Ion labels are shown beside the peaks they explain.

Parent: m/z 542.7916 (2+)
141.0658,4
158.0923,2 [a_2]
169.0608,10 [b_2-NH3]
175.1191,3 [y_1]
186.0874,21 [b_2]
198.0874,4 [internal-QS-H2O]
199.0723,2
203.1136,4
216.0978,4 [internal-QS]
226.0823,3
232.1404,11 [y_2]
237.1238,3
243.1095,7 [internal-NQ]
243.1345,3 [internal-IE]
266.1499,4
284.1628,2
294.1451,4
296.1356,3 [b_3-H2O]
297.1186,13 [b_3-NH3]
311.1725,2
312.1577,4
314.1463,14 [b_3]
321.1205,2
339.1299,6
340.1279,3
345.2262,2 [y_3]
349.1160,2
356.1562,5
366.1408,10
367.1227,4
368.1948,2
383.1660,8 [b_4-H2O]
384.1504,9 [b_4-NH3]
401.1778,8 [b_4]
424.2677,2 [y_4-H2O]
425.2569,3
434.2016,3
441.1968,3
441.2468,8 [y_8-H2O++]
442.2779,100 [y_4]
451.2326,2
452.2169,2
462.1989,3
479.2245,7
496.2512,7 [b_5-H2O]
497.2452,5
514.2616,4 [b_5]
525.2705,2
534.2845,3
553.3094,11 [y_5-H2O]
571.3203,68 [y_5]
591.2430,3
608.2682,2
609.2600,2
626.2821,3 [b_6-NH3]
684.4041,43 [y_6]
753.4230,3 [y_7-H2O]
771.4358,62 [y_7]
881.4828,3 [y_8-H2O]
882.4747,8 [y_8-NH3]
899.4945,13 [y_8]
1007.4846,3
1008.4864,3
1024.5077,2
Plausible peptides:
* ANQSIEPLGR (very strong)
Chemical formula: C45H77N15O16
Calculated monoisotopic mass: 1083.5673 Da
Precursor error: +1.3 ppm
Intensity explained: 80%
Organism: Homo sapiens
Residues whose order the peaks leave open: A1-N2

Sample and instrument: Taxon: Homo sapiens. Fragmentation used: HCD.